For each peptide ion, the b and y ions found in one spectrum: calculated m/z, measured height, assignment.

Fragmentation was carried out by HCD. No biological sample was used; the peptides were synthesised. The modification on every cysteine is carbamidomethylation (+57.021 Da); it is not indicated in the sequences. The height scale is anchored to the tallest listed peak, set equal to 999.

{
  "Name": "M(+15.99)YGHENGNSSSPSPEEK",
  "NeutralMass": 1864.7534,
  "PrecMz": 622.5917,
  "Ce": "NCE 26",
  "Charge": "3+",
  "mz": [147.113,276.155,311.106,343.671,374.640,387.187,403.150,430.703,460.172,474.219,502.251,503.688,505.186,547.204,589.283,590.720,634.229,682.762,686.336,748.272,773.368,778.335,805.293,859.866,860.400,919.336,947.432,1006.368,1061.475,1093.400,1118.496,1180.432],
  "intensity": [17,42,25,391,15,139,25,6,221,8,149,301,19,47,99,35,9,5,999,36,418,35,48,16,235,104,112,67,7,34,8,52],
  "assignment": ["y1","y2","b2","y6²⁺","b6²⁺","y7²⁺","b7²⁺","y8²⁺","b8²⁺","y9²⁺","y4","b9²⁺","b4","b10²⁺","y5","b11²⁺","b5","b13²⁺","y6","b6","y7","y15²⁺","b7","y16²⁺","y8","b8","y9","b9","y10","b10","y11","b11"]
}

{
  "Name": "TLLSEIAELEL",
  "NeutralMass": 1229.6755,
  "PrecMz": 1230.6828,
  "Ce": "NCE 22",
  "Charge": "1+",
  "mz": [544.298,657.382,687.392,728.419,816.435,857.461,970.546,1099.588],
  "intensity": [89,190,56,153,34,414,416,999],
  "assignment": ["b5","b6","y6","b7","y7","b8","b9","b10"]
}

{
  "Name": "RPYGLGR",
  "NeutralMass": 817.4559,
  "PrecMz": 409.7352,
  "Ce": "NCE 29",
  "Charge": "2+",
  "mz": [175.119,232.140,254.161,331.685,402.246,417.224,474.246,565.309,587.330,644.352,662.362],
  "intensity": [514,32,39,214,158,52,54,150,173,256,999],
  "assignment": ["y1","y2","b2","y6²⁺","y4","b3","b4","y5","b5","b6","y6"]
}